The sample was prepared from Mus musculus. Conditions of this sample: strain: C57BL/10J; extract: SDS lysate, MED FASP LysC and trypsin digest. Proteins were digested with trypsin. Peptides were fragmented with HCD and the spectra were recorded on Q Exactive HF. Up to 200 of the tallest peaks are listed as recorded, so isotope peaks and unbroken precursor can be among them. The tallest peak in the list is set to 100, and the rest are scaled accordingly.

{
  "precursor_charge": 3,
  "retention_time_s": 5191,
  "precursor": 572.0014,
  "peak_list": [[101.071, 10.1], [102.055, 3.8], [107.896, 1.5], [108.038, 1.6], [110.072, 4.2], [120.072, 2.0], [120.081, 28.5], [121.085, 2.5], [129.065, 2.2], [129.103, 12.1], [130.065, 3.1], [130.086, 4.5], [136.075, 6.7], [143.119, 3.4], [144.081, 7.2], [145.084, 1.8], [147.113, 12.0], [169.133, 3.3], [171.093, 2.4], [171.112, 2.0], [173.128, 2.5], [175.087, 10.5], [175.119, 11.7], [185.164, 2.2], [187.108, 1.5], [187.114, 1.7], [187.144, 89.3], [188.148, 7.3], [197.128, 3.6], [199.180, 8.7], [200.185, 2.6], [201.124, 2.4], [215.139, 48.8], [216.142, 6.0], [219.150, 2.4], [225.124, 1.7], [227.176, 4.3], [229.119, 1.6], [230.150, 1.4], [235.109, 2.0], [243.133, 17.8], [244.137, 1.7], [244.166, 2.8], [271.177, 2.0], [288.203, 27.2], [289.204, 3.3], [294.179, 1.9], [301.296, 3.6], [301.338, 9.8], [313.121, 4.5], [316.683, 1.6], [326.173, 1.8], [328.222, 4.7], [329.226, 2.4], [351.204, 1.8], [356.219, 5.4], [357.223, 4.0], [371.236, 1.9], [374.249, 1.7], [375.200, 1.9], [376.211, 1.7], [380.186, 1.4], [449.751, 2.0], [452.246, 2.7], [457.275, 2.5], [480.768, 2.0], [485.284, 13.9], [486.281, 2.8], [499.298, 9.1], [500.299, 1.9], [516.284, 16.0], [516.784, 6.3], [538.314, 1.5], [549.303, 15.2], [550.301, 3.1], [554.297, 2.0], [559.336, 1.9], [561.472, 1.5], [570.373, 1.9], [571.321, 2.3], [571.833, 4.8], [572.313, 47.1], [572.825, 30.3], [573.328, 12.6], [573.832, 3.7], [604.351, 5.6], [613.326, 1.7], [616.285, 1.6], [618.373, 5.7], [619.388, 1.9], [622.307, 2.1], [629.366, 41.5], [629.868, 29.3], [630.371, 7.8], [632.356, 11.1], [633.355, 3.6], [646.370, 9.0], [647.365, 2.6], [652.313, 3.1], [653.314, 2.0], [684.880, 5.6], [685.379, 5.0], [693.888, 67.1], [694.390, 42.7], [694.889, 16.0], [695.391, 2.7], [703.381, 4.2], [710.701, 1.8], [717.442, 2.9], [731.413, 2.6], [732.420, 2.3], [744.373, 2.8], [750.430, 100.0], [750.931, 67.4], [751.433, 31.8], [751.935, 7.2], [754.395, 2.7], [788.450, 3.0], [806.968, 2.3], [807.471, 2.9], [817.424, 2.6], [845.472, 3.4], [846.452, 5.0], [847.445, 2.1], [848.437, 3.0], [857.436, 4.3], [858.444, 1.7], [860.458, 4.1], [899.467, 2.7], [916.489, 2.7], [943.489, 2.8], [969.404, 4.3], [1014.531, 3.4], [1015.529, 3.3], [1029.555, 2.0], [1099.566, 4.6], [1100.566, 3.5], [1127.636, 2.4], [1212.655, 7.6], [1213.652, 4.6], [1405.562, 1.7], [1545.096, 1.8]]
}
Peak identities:
ion	m/z
immonium E	102.055
y1	175.119
a2	187.144
a2 isotope	188.148
b2-H2O	197.128
int(LI-CO)	199.180
int(LI-CO) isotope	200.185
b2	215.139
b2 isotope	216.142
int(IE-H2O)	225.124
int(LI)	227.176
int(IE)	243.133
int(IE) isotope	244.137
y2-NH3	271.177
y2	288.203
y2 isotope	289.204
b3	328.222
b3 isotope	329.226
int(LIE)	356.219
y8 2+	480.768
y9 2+	516.284
y9 2+ isotope	516.784
y14 3+	538.314
y11 2+	629.366
y11 2+ isotope	629.868
y11 2+ 2nd isotope	630.371
y12-H2O 2+	684.880
y12-H2O 2+ isotope	685.379
y12 2+	693.888
y12 2+ isotope	694.390
y12 2+ 2nd isotope	694.889
y12 2+ 3rd isotope	695.391
y13 2+	750.430
y13 2+ isotope	750.931
y13 2+ 2nd isotope	751.433
y13 2+ 3rd isotope	751.935
y14 2+	806.968
y14 2+ isotope	807.471
y8-NH3	943.489
y9-NH3	1014.531
y9-NH3 isotope	1015.529
Interpretation: TLIEILATRTNAEIR (0.99)
Share of listed intensity explained: 60%; Bond coverage: 8 of 14; Order not fixed by the main ion series: T8-E13